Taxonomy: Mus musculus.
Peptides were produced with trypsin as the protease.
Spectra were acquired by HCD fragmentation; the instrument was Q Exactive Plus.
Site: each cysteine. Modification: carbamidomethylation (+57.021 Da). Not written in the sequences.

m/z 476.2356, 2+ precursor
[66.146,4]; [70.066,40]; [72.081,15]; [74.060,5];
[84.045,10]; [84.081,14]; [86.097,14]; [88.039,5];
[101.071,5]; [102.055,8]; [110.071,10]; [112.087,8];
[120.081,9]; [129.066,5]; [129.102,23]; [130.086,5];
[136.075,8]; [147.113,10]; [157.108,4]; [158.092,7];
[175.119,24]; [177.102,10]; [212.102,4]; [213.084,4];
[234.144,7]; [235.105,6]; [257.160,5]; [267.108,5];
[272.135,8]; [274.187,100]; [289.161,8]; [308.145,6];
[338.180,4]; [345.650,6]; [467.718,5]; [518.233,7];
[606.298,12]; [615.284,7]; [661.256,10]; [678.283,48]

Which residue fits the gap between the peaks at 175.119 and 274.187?
Difference 99.068, in line with valine (V) (residue mass 99.068).

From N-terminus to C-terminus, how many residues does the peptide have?
The peptide has 7 residues.

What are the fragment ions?
72.08 -> imm(V) | 84.05 -> imm(Q-NH3) | 88.04 -> imm(D) | 101.07 -> imm(Q) | 112.09 -> imm(R-NH3) | 136.08 -> imm(Y) | 157.11 -> y1-H2O | 158.09 -> y1-NH3 | 175.12 -> y1 | 257.16 -> y2-NH3 | 272.14 -> b2 | 274.19 -> y2 | 467.72 -> parent-NH3(2+) | 661.26 -> b5-NH3 | 678.28 -> b5

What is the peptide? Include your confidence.
1) RDYQDVR | 0.95

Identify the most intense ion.
At m/z 274.187 the ion is y2, which denotes the last 2 residues (VR), charge 1+.

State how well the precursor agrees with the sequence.
Calculation gives m/z 476.2358, hence an error of -0.4 ppm.

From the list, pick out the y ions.
y1 and y2.